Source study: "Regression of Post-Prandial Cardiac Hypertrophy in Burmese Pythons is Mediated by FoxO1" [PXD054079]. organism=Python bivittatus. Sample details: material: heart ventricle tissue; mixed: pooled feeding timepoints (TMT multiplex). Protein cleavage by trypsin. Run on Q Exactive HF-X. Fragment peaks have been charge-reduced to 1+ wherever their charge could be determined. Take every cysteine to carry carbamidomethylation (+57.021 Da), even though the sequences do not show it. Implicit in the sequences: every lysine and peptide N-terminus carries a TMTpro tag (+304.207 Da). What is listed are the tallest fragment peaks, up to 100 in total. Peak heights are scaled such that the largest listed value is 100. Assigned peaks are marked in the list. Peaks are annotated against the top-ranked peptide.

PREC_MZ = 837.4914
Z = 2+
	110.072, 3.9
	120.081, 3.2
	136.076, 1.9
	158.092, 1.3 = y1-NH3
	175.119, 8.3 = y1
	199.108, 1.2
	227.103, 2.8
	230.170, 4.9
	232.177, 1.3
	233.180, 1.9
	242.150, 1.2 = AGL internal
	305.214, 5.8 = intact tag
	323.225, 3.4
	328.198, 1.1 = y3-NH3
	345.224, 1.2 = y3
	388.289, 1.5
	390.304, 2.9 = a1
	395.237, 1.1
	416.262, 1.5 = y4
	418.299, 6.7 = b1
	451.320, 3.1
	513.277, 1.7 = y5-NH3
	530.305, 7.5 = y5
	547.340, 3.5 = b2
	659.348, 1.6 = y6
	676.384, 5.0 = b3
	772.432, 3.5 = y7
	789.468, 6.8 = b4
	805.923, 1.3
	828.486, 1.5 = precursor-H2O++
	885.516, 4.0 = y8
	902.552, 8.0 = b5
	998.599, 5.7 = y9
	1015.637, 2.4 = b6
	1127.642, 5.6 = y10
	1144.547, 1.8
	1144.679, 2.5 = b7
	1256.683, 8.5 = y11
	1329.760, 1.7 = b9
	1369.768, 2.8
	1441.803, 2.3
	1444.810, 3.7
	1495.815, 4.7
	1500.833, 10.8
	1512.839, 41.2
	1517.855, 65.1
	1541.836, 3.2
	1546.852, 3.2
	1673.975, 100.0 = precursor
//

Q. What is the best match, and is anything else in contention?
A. LEELILENAGLR, probability 99%